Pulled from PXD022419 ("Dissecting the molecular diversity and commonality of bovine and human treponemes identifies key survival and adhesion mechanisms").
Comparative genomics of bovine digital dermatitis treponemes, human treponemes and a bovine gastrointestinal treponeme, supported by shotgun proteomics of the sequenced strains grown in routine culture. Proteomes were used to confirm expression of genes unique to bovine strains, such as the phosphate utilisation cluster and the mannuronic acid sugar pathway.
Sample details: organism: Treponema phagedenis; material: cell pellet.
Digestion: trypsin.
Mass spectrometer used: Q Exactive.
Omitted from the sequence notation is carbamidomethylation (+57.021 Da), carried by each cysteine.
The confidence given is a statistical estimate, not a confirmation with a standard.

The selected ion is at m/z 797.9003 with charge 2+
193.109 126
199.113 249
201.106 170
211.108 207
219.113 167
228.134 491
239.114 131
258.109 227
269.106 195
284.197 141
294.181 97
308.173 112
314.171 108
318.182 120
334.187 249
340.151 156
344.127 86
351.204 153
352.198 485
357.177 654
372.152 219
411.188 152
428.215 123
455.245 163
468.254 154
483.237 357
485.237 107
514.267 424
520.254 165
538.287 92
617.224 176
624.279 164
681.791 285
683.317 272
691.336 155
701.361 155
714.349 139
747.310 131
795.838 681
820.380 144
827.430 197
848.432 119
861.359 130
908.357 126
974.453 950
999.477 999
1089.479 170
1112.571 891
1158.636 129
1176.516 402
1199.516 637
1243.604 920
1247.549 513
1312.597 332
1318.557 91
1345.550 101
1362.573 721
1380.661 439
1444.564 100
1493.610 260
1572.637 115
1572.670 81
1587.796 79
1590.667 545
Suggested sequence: ITHMIGDIAEYGFK
Match confidence: firm
Also possible: none
PTMs: none
Elemental formula: C73H111N17O21S
Error: -0.0 ppm
Intensity explained: 36%
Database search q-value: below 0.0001
Neutral mass: 1593.786 Da
Annotated peaks: 294.181 -> y2+ | 314.171 -> internal IAE | 334.187 -> b3-H2O+ | 351.204 -> y3+ | 352.198 -> b3+ | 357.177 -> internal GDIA | 455.245 -> a4+ | 483.237 -> b4+ | 514.267 -> y4+ | 714.349 -> y6+ | 827.430 -> y7+ | 999.477 -> y9+ | 1112.571 -> y10+ | 1243.604 -> y11+ | 1380.661 -> y12+